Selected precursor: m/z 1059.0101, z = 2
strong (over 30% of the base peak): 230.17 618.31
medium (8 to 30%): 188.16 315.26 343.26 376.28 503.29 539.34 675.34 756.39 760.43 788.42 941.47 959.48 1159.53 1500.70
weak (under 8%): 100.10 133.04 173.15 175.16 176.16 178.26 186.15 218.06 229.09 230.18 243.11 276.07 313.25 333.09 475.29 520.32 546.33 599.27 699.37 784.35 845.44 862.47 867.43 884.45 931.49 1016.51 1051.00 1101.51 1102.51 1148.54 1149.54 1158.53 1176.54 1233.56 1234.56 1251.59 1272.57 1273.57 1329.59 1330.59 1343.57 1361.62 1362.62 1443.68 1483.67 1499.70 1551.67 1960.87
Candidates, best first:
1) (tmt)-LC(cam)DGLGNGC(cam)GQGC(cam)YK(tmt) (very high, 99%)
PTMs: a TMT 6/10/11-plex tag on the N-terminus, carbamidomethylation on C2, carbamidomethylation on C9, carbamidomethylation on C13 and a TMT 6/10/11-plex tag on K15
Assignments: 376.28: y1 +K(tmt) | 539.34: y2 +Y | 699.37: y3 +C(cam) | 756.39: y4 +G | 884.45: y5 +Q | 941.47: y6 +G | 1101.51: y7 +C(cam) | 1158.53: y8 +G | 1272.57: y9 +N | 1329.59: y10 +G | 1499.70: y12 +GL | 343.26: b1 +(tmt)-L | 503.29: b2 +C(cam) | 618.31: b3 +D | 675.34: b4 +G | 788.42: b5 +L | 845.44: b6 +G | 959.48: b7 +N | 1016.51: b8 +G | 1176.54: b9 +C(cam) | 1233.56: b10 +G | 1361.62: b11 +Q | 867.43: y5-17 | 315.26: a1 | 475.29: a2 | 760.43: a5 | 931.49: a7 | 1148.54: a9 | 218.06: GC(cam) internal | 229.09: GNG internal | 243.11: GQG internal | 276.07: C(cam)D internal | 333.09: C(cam)DG internal | 133.04: immonium C(cam) | 230.17: cleaved tag | 1102.51: y7 M+1 | 1159.53: y8 M+1 | 1234.56: b10 M+1 | 1273.57: y9 M+1 | 1330.59: y10 M+1 | 1362.62: b11 M+1

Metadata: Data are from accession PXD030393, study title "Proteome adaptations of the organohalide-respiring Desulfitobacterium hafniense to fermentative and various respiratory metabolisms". Source organism: Desulfitobacterium hafniense DCB-2. The sample: strain: DCB-2; material: cells; extract: OFF-Gel peptide fraction; fraction: 07. Protease: trypsin. Fragment spectra were generated by HCD and measured on Orbitrap Fusion Lumos.